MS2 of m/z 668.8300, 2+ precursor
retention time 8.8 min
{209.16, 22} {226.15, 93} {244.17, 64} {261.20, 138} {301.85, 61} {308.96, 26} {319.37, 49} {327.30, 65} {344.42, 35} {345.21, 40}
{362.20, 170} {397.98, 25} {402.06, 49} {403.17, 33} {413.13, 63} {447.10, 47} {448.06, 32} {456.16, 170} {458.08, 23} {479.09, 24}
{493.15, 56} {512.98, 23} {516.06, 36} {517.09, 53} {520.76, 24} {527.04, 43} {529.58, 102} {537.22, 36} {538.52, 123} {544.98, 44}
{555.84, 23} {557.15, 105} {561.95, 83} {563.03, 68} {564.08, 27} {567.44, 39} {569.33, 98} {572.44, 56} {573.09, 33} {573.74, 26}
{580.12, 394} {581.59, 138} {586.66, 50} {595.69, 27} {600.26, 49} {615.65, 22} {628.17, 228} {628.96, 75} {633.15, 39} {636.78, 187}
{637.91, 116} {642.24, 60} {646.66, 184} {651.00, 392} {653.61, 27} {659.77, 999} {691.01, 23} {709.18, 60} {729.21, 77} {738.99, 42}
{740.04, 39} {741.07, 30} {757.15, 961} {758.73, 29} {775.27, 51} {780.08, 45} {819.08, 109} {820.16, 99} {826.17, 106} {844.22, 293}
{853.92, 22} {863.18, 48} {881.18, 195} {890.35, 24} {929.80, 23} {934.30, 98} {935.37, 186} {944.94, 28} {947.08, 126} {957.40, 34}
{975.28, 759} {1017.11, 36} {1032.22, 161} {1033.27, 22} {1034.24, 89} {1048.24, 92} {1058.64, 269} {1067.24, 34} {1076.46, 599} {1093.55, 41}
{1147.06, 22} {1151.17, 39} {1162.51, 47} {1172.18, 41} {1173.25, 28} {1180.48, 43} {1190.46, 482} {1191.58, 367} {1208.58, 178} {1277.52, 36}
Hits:
* RLGETAESMTNK [99%]
PTMs: none
Chemical formula: C53H93N17O21S
Monoisotopic mass: 1335.6453 Da
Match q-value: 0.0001
Ions assigned:
y2	261.20
y3	362.20
y4	493.15
y5	580.12
y6	709.18
y7	780.08
y8	881.18
y10	1067.24
y11	1180.48
b4	456.16
b5	557.15
b6	628.17
b7	757.15
b8	844.22
b9	975.28
b10	1076.46
b11	1190.46
y8-H2O	863.18
y11-H2O++	581.59
b3-H2O	308.96
b8-H2O	826.17
b9-H2O	957.40
precursor-H2O++	659.77
b11 isotope	1191.58

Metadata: The peptides result from digestion with trypsin. Instrument: Orbitrap Fusion Lumos (fragmentation by CID). Expect fragment mass errors of up to 0.5 m/z.